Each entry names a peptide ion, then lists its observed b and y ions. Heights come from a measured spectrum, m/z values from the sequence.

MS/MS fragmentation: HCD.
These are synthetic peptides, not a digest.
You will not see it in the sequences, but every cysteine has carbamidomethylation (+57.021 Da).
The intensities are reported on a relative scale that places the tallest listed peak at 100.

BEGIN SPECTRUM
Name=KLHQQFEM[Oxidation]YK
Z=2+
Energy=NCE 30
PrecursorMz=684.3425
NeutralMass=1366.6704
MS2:
(147.113 16) "y1"
(242.186 11) "b2"
(310.176 16) "y2"
(379.245 19) "b3"
(456.240 4) "b7(2+)"
(457.212 9) "y3"
(507.304 3) "b4"
(529.758 12) "b8(2+)"
(563.753 100) "y8(2+)"
(586.254 3) "y4"
(620.295 21) "y9(2+)"
(733.323 14) "y5"
(861.381 6) "y6"
(911.473 10) "b7"
(989.440 20) "y7"
(1058.509 5) "b8"
(1126.499 21) "y8"
(1221.572 10) "b9"
(1239.583 5) "y9"
END SPECTRUM

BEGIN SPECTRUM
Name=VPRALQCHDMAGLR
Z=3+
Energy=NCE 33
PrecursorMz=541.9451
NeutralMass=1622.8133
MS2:
(175.119 62) "y1"
(197.128 10) "b2"
(288.203 5) "y2"
(333.208 5) "b6(2+)"
(345.224 13) "y3"
(400.198 22) "y7(2+)"
(416.262 24) "y4"
(480.213 11) "y8(2+)"
(537.351 13) "b5"
(539.267 73) "b9(2+)"
(544.242 6) "y9(2+)"
(547.302 68) "y5"
(604.787 10) "b10(2+)"
(636.303 9) "y11(2+)"
(640.305 9) "b11(2+)"
(662.329 100) "y6"
(665.409 35) "b6"
(668.816 28) "b12(2+)"
(714.353 10) "y12(2+)"
(762.880 46) "y13(2+)"
(799.388 26) "y7"
(825.440 35) "b7"
(959.419 15) "y8"
END SPECTRUM

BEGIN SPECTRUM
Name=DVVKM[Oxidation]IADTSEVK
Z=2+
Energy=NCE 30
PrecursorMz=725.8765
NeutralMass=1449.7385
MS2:
(147.113 43) "y1"
(215.103 70) "b2"
(246.181 57) "y2"
(314.171 29) "b3"
(375.224 6) "y3"
(442.266 6) "b4"
(462.256 7) "y4"
(563.304 59) "y5"
(569.295 100) "y10(2+)"
(589.301 21) "b5"
(618.829 64) "y11(2+)"
(668.363 22) "y12(2+)"
(678.330 22) "y6"
(702.385 18) "b6"
(749.368 60) "y7"
(862.452 68) "y8"
(888.450 9) "b8"
(1009.487 92) "y9"
(1137.582 39) "y10"
(1205.572 18) "b11"
(1236.650 7) "y11"
(1304.640 7) "b12"
END SPECTRUM

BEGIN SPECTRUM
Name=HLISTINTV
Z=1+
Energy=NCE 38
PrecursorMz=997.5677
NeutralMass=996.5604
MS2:
(219.134 1) "y2"
(251.150 100) "b2"
(333.177 1) "y3"
(364.234 29) "b3"
(451.266 5) "b4"
(552.314 5) "b5"
(665.398 2) "b6"
END SPECTRUM

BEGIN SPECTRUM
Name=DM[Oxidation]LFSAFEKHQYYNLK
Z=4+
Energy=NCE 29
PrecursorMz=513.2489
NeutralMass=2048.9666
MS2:
(147.113 29) "y1"
(260.197 12) "y2"
(263.070 61) "b2"
(374.240 9) "y3"
(376.154 19) "b3"
(414.716 4) "y6(2+)"
(457.235 26) "y10(3+)"
(480.914 10) "y11(3+)"
(483.246 14) "y7(2+)"
(509.925 16) "y12(3+)"
(523.222 6) "b4"
(537.303 24) "y4"
(547.293 16) "y8(2+)"
(558.947 63) "y13(3+)"
(596.642 41) "y14(3+)"
(610.254 5) "b5"
(611.814 37) "y9(2+)"
(685.349 65) "y10(2+)"
(700.366 15) "y5"
(720.867 41) "y11(2+)"
(764.383 100) "y12(2+)"
(828.425 11) "y6"
(837.917 22) "y13(2+)"
(965.484 9) "y7"
END SPECTRUM

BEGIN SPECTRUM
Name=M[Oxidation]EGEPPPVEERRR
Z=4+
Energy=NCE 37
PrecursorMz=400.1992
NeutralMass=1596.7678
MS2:
(163.112 3) "y3(3+)"
(175.119 60) "y1"
(206.126 1) "y4(3+)"
(244.164 9) "y3(2+)"
(277.085 49) "b2"
(308.686 14) "y4(2+)"
(314.514 1) "y7(3+)"
(331.220 3) "y2"
(334.107 24) "b3"
(346.865 4) "y8(3+)"
(373.207 6) "y5(2+)"
(422.741 15) "y6(2+)"
(463.149 41) "b4"
(471.267 100) "y7(2+)"
(487.321 2) "y3"
(519.794 27) "y8(2+)"
(560.202 10) "b5"
(568.320 5) "y9(2+)"
END SPECTRUM

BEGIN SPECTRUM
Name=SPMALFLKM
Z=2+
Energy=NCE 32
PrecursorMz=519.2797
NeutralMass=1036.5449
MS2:
(150.058 26) "y1"
(185.092 63) "b2"
(278.153 100) "y2"
(316.133 23) "b3"
(387.170 42) "b4"
(391.237 31) "y3"
(427.237 2) "y7(2+)"
(475.764 71) "y8(2+)"
(500.254 31) "b5"
(538.306 40) "y4"
(647.322 26) "b6"
(651.390 36) "y5"
(722.427 66) "y6"
(760.406 7) "b7"
(853.467 69) "y7"
(950.520 7) "y8"
END SPECTRUM

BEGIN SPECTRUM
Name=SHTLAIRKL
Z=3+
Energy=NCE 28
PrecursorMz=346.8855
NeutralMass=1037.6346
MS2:
(132.102 6) "y1"
(225.098 87) "b2"
(260.197 5) "y2"
(265.195 3) "y4(2+)"
(300.713 10) "y5(2+)"
(326.146 25) "b3"
(357.255 12) "y6(2+)"
(390.230 9) "b7(2+)"
(407.779 20) "y7(2+)"
(416.298 33) "y3"
(439.230 12) "b4"
(454.277 19) "b8(2+)"
(476.309 6) "y8(2+)"
(510.267 7) "b5"
(529.382 40) "y4"
(600.419 100) "y5"
(713.503 11) "y6"
(814.551 4) "y7"
END SPECTRUM

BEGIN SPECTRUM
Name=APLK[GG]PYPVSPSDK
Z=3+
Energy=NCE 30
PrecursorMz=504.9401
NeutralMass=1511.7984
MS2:
(147.113 5) "y1"
(169.097 12) "b2"
(223.616 7) "y4(2+)"
(262.140 8) "y2"
(267.132 5) "y5(2+)"
(282.181 6) "b3"
(311.190 6) "b5(2+)"
(349.172 11) "y3"
(365.193 49) "y7(2+)"
(392.721 14) "b6(2+)"
(441.248 30) "b7(2+)"
(446.225 57) "y4"
(490.782 4) "b8(2+)"
(524.319 22) "b4"
(533.257 100) "y5"
(621.372 8) "b5"
(632.325 39) "y6"
(721.388 3) "y12(2+)"
(729.378 76) "y7"
(784.435 55) "b6"
(892.441 3) "y8"
(980.556 3) "b8"
(989.494 6) "y9"
END SPECTRUM

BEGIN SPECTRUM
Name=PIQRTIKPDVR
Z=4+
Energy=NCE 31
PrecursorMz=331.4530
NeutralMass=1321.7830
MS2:
(175.119 13) "y1"
(211.144 2) "b2"
(243.637 26) "y4(2+)"
(248.156 2) "b4(2+)"
(274.187 100) "y2"
(298.679 3) "b5(2+)"
(307.685 2) "y5(2+)"
(371.556 5) "y9(3+)"
(389.214 19) "y3"
(409.251 12) "y10(3+)"
(419.269 2) "b7(2+)"
(486.267 43) "y4"
(492.801 2) "y8(2+)"
(556.830 9) "y9(2+)"
(596.352 3) "b5"
(614.362 5) "y5"
(709.436 1) "b6"
END SPECTRUM